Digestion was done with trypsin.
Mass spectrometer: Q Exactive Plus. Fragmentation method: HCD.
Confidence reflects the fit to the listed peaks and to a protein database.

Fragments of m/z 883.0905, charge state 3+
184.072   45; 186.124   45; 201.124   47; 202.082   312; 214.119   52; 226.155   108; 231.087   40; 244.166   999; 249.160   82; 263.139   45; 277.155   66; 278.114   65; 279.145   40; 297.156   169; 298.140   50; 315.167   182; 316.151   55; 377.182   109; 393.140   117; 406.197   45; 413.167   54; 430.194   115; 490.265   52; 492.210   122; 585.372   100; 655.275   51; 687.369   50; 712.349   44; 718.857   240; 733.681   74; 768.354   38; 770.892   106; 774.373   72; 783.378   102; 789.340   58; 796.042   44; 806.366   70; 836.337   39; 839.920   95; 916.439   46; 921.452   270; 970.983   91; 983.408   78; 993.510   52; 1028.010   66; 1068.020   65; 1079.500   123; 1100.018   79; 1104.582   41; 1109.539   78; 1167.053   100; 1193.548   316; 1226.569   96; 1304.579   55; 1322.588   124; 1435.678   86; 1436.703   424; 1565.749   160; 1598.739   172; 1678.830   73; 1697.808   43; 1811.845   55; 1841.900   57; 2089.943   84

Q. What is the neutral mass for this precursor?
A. Using (m/z − 1.00728) × 3, the mass is 2646.250 Da.

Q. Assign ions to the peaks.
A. 184.07 -> b2-H2O; 186.12 -> internal NV-CO; 201.12 -> internal SI; 202.08 -> b2; 214.12 -> internal NV; 226.16 -> y2-H2O; 244.17 -> y2; 249.16 -> internal YI-CO; 263.14 -> internal VY; 277.16 -> internal YI; 278.11 -> internal YN; 297.16 -> b3-H2O; 298.14 -> b3-NH3; 315.17 -> b3; 316.15 -> internal SID; 377.18 -> internal YNV; 393.14 -> internal DYN; 406.20 -> internal YIE; 413.17 -> b4-NH3; 430.19 -> b4; 490.27 -> internal NVYI; 492.21 -> internal DYNV; 687.37 -> y6; 718.86 -> y12++; 774.37 -> y13-H2O++; 783.38 -> y13++; 789.34 -> b7-NH3; 806.37 -> b7; 839.92 -> y14++; 916.44 -> y8; 921.45 -> y15++; 970.98 -> y16++; 1028.01 -> y17++; 1079.50 -> y9; 1167.05 -> y19++; 1193.55 -> b10-H2O; 1226.57 -> y10; 1436.70 -> y12; 1565.75 -> y13; 1678.83 -> y14; 1841.90 -> y15

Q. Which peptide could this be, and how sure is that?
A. {"NSIDYNVYIEPIFYNDKEADPK": "high"}

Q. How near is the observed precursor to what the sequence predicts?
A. The m/z should be 883.0903 in theory, so the error is +0.3 ppm.

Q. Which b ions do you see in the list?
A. b2, b3, b4 and b7.

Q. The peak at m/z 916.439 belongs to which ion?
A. m/z 916.439 = y8; the last 8 residues (NDKEADPK), charge 1+.

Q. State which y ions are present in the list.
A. y2, y6, y8, y9, y10, y12, y13, y14, y15, y16, y17 and y19.